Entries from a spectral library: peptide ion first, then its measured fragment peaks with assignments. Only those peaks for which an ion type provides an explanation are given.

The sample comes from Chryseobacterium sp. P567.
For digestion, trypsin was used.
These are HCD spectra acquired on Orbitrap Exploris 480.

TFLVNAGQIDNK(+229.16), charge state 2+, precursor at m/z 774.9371
1300.744/4 y(10)
1187.658/13 y(9)
1170.633/4 y(9)-NH3
1088.589/43 y(8)
1071.562/11 y(8)-NH3
974.545/28 y(7)
957.520/3 y(7)-NH3
903.509/57 y(6)
886.483/8 y(6)-NH3
846.487/12 y(5)
829.463/6 y(5)-NH3
718.429/39 y(4)
605.346/56 y(3)
588.317/3 y(3)-NH3
558.293/5 b(5)-NH3
490.319/59 y(2)
461.276/4 b(4)
376.276/22 y(1)
371.168/5 int. NAGQ
362.207/39 b(3)
344.197/11 b(3)-H2O
327.203/5 int. LVN
285.156/3 int. VNA
261.159/6 int. FL
257.124/3 int. AGQ
249.123/100 b(2)
243.109/7 int. NAG
233.165/4 int. FL-CO
230.170/35 whole tag
221.128/65 a(2)
214.118/8 int. VN
213.160/6 int. LV
186.087/13 int. NA
185.165/10 int. LV-CO
158.092/9 int. NA-CO
120.081/10 F immonium
How sure: fairly confident, 90%

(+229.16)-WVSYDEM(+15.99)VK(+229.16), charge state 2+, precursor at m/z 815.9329
1215.602/2 y(8)
1191.588/3 b(8)-CH4SO
1156.521/1 b(7)
1151.613/9 y(8)-CH4SO
1116.545/2 y(7)
1092.518/3 b(7)-CH4SO
1052.545/11 y(7)-CH4SO
1009.481/6 b(6)
981.484/3 a(6)
965.512/3 y(6)-CH4SO
880.439/11 b(5)
866.448/1 y(5)
852.439/1 a(5)
806.922/2 parent-H2O 2+
802.450/4 y(5)-CH4SO
783.931/100 parent-CH4SO 2+
765.415/1 b(4)
751.418/2 y(4)
747.402/1 b(4)-H2O
737.418/2 a(4)
687.423/9 y(4)-CH4SO
622.378/1 y(3)
602.349/5 b(3)
558.382/5 y(3)-CH4SO
515.317/11 b(2)
487.324/3 a(2)
475.344/5 y(2)
416.249/17 b(1)
388.255/7 a(1)
376.276/14 y(1)
230.170/31 whole tag
136.076/2 Y immonium
How sure: confident, 99%

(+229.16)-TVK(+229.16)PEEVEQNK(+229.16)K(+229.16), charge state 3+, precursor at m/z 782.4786
1558.878/29 y(9)
1370.793/8 b(8)
1142.682/10 b(6)
1104.678/15 y(5)
1008.108/13 y(11) 2+
985.582/10 b(11) 2+
975.638/10 y(4)
958.576/17 y(10) 2+
787.544/39 b(3)
779.944/40 y(9) 2+
776.805/66 parent-NH3 3+
776.473/36 parent-H2O 3+
759.549/7 a(3)
749.926/9 b(9) 2+
733.533/7 y(2)
685.900/18 b(8) 2+
672.407/8 y(11) 3+
621.376/13 b(7) 2+
602.377/17 y(6) 2+
571.842/18 b(6) 2+
552.844/6 y(5) 2+
507.324/8 b(5) 2+
488.322/27 y(4) 2+
430.287/25 b(2)
424.291/6 y(3) 2+
402.291/21 a(2)
394.277/10 b(3) 2+
376.276/21 y(1)
331.218/16 b(1)
230.170/100 whole tag
How sure: confident, 99%